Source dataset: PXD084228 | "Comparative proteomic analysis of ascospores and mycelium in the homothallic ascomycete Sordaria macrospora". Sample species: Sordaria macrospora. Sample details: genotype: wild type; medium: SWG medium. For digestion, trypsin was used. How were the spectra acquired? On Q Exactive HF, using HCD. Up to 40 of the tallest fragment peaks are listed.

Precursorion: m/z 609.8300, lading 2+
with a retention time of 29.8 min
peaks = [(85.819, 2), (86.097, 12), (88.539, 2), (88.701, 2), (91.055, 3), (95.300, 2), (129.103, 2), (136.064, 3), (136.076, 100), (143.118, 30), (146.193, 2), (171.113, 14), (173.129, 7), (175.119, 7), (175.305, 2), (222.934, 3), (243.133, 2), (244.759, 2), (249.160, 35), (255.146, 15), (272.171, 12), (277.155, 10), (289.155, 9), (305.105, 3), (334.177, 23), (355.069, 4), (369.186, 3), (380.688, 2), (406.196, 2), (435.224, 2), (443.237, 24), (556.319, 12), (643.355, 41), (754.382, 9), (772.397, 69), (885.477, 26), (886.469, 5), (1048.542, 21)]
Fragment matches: y(1)+ at 175.119, y(2)+ at 272.171, y(4)+ at 443.237, y(5)+ at 556.319, y(6)+ at 643.355, y(7)+ at 772.397, y(8)+ at 885.477, y(9)+ at 1048.542, b(2)+ at 171.113, b(3)+ at 334.177, y(2)-NH3+ at 255.146, y(3)-NH3+ at 369.186, y(7)-H2O+ at 754.382, a(2)+ at 143.118, internal-IE at 243.133, internal-YI-CO at 249.160, internal-YI at 277.155, internal-YIE at 406.196, imm L/I at 86.097, imm Y at 136.076
Match: AVYIESIGNPR (secure)
PTMs: none | Monoisotopic mass: 1217.6404 Da | Bond coverage: 8 of 10 | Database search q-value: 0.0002 | Protein: O-acetylhomoserine aminocarboxypropyltransferase (SMACR_02379, A0A8S8ZSU4) | Location: 148-158 | Organism: Sordaria macrospora | Precursor neutral mass: 1217.645 Da | Order not fixed by the main ion series: A1-V2, G8-N9